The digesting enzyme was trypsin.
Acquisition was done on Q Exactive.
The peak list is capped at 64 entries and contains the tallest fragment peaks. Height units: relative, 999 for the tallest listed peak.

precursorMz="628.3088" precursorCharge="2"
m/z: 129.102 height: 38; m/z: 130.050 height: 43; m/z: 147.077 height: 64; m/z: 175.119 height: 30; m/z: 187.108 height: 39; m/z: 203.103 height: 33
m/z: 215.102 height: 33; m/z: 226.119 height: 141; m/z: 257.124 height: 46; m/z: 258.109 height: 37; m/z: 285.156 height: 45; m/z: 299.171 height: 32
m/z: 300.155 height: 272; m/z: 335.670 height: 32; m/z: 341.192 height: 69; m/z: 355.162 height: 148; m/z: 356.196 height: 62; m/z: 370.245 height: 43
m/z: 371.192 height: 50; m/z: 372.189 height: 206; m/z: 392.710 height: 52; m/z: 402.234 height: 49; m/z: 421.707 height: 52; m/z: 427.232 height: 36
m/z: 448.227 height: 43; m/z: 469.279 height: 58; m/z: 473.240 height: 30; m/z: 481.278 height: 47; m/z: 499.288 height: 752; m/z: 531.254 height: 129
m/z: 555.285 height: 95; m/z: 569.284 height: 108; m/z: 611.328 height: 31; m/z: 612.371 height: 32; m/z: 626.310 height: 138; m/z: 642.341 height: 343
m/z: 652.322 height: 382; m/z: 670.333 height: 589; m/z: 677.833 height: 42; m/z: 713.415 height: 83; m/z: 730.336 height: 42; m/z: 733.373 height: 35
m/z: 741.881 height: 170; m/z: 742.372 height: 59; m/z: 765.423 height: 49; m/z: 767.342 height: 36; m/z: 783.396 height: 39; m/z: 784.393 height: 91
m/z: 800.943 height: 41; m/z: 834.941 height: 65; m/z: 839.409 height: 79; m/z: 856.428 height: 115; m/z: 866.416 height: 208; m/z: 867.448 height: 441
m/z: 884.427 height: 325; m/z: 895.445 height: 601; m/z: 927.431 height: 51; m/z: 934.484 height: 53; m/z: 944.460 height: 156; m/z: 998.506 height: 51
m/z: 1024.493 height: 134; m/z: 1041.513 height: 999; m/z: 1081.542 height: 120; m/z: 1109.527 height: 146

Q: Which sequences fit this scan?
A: {"VDPSRPMTPQQ": "99%"}

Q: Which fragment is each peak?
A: y1-NH3 130.050, y1 147.077, a2 187.108, b2 215.102, y2-H2O 257.124, y2-NH3 258.109, internal-PSR 341.192, y3-NH3 355.162, y3 372.189, y4 473.240, b5 555.285, internal-PSRPM 569.284, internal-PSRPMT 670.333, b7 783.396, y7-H2O 839.409, a8 856.428, b8-H2O 866.416, b8 884.427, y8-NH3 927.431, y8 944.460, y9-NH3 1024.493, y9 1041.513, a10 1081.542, b10 1109.527